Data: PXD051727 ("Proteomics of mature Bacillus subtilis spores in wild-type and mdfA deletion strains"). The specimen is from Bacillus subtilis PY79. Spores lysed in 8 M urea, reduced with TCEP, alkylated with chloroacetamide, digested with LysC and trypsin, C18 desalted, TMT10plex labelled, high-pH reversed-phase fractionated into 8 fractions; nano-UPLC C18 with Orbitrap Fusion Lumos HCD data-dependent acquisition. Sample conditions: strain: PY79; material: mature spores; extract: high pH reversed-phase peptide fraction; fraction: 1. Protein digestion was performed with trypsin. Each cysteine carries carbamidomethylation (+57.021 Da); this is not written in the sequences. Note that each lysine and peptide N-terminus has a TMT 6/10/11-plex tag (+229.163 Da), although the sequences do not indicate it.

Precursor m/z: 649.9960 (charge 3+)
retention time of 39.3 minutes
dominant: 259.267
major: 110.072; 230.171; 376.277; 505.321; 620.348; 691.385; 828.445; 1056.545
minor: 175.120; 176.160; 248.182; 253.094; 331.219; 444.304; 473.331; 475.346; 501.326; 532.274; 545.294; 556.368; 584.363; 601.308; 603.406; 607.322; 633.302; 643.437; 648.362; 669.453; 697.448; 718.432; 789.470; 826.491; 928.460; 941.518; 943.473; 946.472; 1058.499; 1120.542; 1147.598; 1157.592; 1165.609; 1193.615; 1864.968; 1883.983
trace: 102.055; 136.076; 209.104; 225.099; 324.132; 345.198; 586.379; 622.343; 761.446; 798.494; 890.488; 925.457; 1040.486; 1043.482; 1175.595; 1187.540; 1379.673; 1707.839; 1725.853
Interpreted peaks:
* 376.277 = y(1) +K
* 505.321 = y(2) +E
* 620.348 = y(3) +D
* 691.385 = y(4) +A
* 828.445 = y(5) +H
* 943.473 = y(6) +N[Deamidated]
* 1058.499 = y(7) +N[Deamidated]
* 1187.540 = y(8) +E
* 331.219 = b(1) +T
* 444.304 = b(2) +L
* 501.326 = b(3) +G
* 648.362 = b(4) +M[Oxidation]
* 761.446 = b(5) +I
* 890.488 = b(6) +E
* 1120.542 = b(8) +N[Deamidated]N[Deamidated]
* 925.457 = y(6)-H2O
* 1040.486 = y(7)-H2O
* 584.363 = b(4)-CH4SO
* 697.448 = b(5)-CH4SO
* 826.491 = b(6)-CH4SO
* 941.518 = b(7)-CH4SO
* 1056.545 = b(8)-CH4SO
* 1379.673 = b(11)-CH4SO
* 473.331 = a(3)
* 209.104 = HA internal
* 225.099 = N[Deamidated]H-CO internal
* 253.094 = N[Deamidated]H internal
* 324.132 = N[Deamidated]HA internal
* 102.055 = E immonium
* 110.072 = H immonium
* 230.171 = tag ion
What it could be: {"TLGM[Oxidation]IEN[Deamidated]N[Deamidated]HADEK": "99%"}
Mods: oxidation on M4, deamidation on N7 and deamidation on N8 | Formula: C76[13C]8H136N18[15N]2O30S | Monoisotopic mass: 1946.9661 Da | Mass error: +0.0 ppm | Bond coverage: 12 of 12 | Protein match: Probable inactive metalloprotease YmfF (ymfF, O31764) | Observed mass: 1946.966 Da